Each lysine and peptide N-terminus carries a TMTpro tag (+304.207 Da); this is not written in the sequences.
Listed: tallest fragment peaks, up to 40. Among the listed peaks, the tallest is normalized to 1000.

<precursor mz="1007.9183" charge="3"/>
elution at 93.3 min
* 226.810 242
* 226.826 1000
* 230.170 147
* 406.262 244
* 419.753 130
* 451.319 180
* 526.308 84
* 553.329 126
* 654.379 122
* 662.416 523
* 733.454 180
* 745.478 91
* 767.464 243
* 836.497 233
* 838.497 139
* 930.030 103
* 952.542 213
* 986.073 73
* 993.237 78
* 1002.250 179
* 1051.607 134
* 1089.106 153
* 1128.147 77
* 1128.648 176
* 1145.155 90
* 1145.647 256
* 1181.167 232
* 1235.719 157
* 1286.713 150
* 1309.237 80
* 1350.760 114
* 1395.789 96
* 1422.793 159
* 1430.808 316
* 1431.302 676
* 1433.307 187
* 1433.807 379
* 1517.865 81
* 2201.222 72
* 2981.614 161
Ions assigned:
y1 +K 451.319
y3 +PN 662.416
y4 +A 733.454
y12++ 836.497
y15++ +IAD 986.073
y18++ +ANV 1128.147
b1 +T 406.262
b2 +F 553.329
b3 +T 654.379
b4 +I 767.464
b5 +A 838.497
b6 +N 952.542
b7 +V 1051.607
b9 +IA 1235.719
b10 +D 1350.760
b18++ 1145.155
prec-NH3+++ 1002.250
y18++ M+1 1128.648
Peptide matches:
- TFTIANVIADLQRPTMVLAPNK [99%]
Modified residues: only the fixed ones
Molecular formula: C124[13C]14H231N31[15N]4O37S
Theoretical neutral mass: 3020.7342 Da
Intensity explained: 40%
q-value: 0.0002
Residues the ladder does not order: I8-A9, L11-L18, P20-N21

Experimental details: enzyme=trypsin. Analysis was carried out on Orbitrap Fusion Lumos.